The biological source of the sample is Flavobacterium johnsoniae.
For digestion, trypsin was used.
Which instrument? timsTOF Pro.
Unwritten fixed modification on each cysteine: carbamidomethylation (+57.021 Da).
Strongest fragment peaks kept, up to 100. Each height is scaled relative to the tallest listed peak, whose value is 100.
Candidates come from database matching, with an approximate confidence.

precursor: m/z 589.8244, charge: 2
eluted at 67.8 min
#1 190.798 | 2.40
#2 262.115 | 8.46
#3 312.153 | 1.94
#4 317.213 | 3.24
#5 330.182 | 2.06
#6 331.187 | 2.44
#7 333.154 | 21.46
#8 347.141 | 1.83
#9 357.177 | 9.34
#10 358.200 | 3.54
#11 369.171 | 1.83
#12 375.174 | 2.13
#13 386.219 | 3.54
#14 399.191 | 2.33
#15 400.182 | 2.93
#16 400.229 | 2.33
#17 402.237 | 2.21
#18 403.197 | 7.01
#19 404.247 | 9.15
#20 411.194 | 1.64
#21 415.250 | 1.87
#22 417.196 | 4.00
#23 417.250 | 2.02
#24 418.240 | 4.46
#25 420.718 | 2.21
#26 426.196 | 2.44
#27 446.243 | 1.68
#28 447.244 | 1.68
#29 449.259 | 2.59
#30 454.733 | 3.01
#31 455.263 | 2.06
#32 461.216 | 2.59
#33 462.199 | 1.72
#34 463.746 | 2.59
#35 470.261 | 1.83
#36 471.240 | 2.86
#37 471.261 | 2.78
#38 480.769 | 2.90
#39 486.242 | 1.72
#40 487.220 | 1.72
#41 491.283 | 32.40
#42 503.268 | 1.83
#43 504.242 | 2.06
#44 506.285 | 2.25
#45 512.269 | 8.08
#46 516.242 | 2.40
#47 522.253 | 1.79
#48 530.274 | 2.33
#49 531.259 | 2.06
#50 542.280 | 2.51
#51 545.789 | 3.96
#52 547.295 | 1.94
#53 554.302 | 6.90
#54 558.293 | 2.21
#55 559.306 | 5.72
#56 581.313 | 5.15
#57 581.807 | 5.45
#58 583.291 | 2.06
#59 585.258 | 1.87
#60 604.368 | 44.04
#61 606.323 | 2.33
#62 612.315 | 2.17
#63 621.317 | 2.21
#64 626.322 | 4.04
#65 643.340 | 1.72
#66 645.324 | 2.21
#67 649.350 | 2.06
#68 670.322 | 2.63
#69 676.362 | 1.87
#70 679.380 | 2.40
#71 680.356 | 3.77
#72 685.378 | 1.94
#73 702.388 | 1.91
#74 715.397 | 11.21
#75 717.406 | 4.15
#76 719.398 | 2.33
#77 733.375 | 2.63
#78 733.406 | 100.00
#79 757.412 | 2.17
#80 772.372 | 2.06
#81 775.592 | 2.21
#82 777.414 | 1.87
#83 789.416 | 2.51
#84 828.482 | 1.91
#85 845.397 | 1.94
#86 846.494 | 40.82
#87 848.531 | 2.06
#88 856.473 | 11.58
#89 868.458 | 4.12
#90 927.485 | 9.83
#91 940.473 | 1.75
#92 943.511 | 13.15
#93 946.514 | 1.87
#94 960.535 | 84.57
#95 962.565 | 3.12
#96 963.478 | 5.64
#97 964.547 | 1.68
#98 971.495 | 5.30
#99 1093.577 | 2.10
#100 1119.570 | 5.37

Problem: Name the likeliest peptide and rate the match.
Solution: AFNIELSSLGK (near certain)

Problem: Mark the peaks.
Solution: 733.406 = y7; 960.535 = y9; 604.368 = y6; 846.494 = y8; 491.283 = y5; 333.154 = b3; 943.511 = y9-NH3; 715.397 = y7-H2O; 357.177 = int. NIE; 404.247 = y4; 554.302 = y10^2; 581.313 = precursor-NH3^2; 418.240 = a4; 417.196 = int. ELSS; 545.789 = y10-NH3^2; 358.200 = y7-H2O^2; 317.213 = y3; 480.769 = y9^2; 504.242 = int. FNIE; 845.397 = b8-NH3; 828.482 = y8-H2O; 470.261 = int. NIEL; 446.243 = b4

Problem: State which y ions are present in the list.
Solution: y3, y4, y5, y6, y7, y8, y9 and y10.

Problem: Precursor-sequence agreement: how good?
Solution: Compared with the calculated m/z (589.8244), the error amounts to 0.0 ppm.